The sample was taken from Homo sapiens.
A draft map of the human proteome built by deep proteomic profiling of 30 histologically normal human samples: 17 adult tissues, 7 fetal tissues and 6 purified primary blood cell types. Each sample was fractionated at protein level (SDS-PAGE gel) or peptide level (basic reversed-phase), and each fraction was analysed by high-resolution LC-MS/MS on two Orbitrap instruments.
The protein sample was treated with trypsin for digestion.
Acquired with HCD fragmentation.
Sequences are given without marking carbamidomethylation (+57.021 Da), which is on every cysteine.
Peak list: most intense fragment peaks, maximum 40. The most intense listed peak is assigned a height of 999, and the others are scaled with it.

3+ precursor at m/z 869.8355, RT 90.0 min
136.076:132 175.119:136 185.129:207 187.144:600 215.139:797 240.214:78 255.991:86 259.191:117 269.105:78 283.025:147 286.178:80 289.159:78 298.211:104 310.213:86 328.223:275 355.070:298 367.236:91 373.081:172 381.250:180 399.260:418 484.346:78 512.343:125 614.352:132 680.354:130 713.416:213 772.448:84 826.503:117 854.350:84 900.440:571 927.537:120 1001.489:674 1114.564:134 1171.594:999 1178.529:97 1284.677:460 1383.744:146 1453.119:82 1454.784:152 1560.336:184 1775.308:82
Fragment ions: 1171.594 y10; 215.139 b2; 1001.489 y8; 187.144 a2; 900.440 y7; 1284.677 y11; 399.260 b4; 328.223 b3; 185.129 internal IA; 381.250 b4-18; 1454.784 y13; 1383.744 y12; 175.119 y1; 1114.564 y9; 136.076 imm(Y); 680.354 y5; 512.343 b5; 298.211 internal LIA; 310.213 b3-18; 484.346 a5; 289.159 y2
Plausible peptides:
1. TLIALVTSGALLAVLGITGYFLMNR | 99%
Modified residues: none
Mass error: -0.9 ppm
Matched intensity: 73%
Organism: Homo sapiens
Precursor neutral mass: 2606.485 Da